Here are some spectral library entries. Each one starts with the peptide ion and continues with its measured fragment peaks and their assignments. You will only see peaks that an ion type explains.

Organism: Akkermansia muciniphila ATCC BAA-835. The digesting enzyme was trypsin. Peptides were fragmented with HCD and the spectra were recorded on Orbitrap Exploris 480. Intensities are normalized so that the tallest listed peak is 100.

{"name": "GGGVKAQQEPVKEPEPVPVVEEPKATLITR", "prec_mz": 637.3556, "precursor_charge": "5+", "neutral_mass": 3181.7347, "mz_array": [101.071, 102.055, 169.134, 175.119, 197.129, 226.155, 227.103, 296.197, 363.699, 425.241, 428.219, 450.288, 454.269, 484.240, 484.953, 505.805, 554.282, 579.333, 598.332, 628.865, 654.850, 674.421, 680.362, 703.378, 726.392, 726.925, 758.892, 759.388, 767.898, 776.786, 816.418, 816.927, 824.988, 855.431, 865.960, 899.573, 938.036, 1028.614, 1051.553, 1157.654, 1256.719], "intensity_array": [3, 4, 20, 3, 14, 3, 4, 4, 3, 4, 5, 8, 4, 3, 32, 3, 7, 4, 6, 26, 11, 5, 10, 3, 7, 100, 4, 5, 74, 3, 2, 3, 5, 9, 11, 20, 3, 6, 5, 7, 4], "ion": ["immonium Q", "immonium E", "int. PV-CO", "y1", "int. PV", "int. PK", "int. EP", "int. VPV", "b8^2+", "int. PVVE", "b9^2+", "y8^2+", "int. EPVK", "int. KEPE", "y13^3+", "y9-H2O^2+", "int. PVVEE", "y10^2+", "b7", "y11^2+", "b13^2+", "y6", "int. PVKEPE", "b14^2+", "b8", "y13^2+", "b15-H2O^2+", "b15-NH3^2+", "b15^2+", "y21^3+", "b16^2+", "b16^2+ isotope", "y15^2+", "b9", "b17^2+", "y8", "y17^2+", "y9", "b11", "y10", "y11"]}
Posterior probability: 99%

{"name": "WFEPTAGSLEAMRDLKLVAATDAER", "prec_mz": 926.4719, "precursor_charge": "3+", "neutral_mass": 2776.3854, "mz_array": [120.081, 159.092, 175.119, 306.160, 334.155, 375.199, 463.198, 662.310, 733.347, 772.407, 830.448, 832.416, 894.971, 920.799, 945.499, 951.509, 964.498, 973.495, 995.032, 1023.538, 1059.061, 1109.585, 1149.105, 1149.598, 1158.107, 1213.622, 1222.631, 1296.168], "intensity_array": [3, 15, 6, 33, 22, 9, 13, 5, 11, 16, 5, 8, 3, 11, 8, 3, 3, 8, 4, 20, 11, 8, 4, 7, 100, 7, 33, 11], "ion": ["immonium F", "immonium W", "y1", "a2", "b2", "y3", "b3", "y6", "y7", "y22^3+", "y15^2+", "y8", "y16^2+", "p-NH3^3+", "y9", "y17^2+", "b17-H2O^2+", "b17^2+", "y18^2+", "y19^2+", "y20^2+", "y21^2+", "y22-H2O^2+", "y22-NH3^2+", "y22^2+", "y23-H2O^2+", "y23^2+", "y24^2+"]}
Posterior probability: 99%

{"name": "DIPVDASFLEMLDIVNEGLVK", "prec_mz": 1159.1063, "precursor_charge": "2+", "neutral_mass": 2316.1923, "mz_array": [129.102, 147.113, 169.134, 197.129, 201.123, 229.118, 246.182, 312.155, 326.172, 383.193, 416.286, 470.223, 545.330, 611.306, 617.294, 659.372, 680.325, 698.343, 758.440, 827.389, 845.405, 871.525, 958.491, 986.553, 1036.050, 1036.550, 1045.048, 1045.546, 1087.535, 1099.631, 1218.578, 1230.677, 1331.656, 1341.704, 1359.719, 1472.807, 1619.868, 1706.913, 1777.962, 1778.966, 1892.985], "intensity_array": [9, 8, 38, 31, 29, 13, 15, 100, 23, 65, 32, 34, 15, 16, 21, 54, 9, 9, 46, 13, 23, 34, 10, 71, 8, 13, 22, 41, 10, 54, 19, 68, 8, 7, 78, 50, 27, 23, 8, 10, 10], "ion": ["y1-H2O", "y1", "int. PV-CO", "int. PV", "a2", "b2", "y2", "int. PVD", "b3", "int. PVDA", "y4", "int. PVDAS", "y5", "b6", "int. PVDASF", "y6", "b7-H2O", "b7", "y7", "b8-H2O", "b8", "y8", "b9", "y9", "y19-H2O^2+", "y19-H2O^2+ isotope", "y19^2+", "y19^2+ isotope", "b10", "y10", "b11", "y11", "b12", "y12-H2O", "y12", "y13", "y14", "y15", "y16", "y16 isotope", "y17"]}
Posterior probability: 99%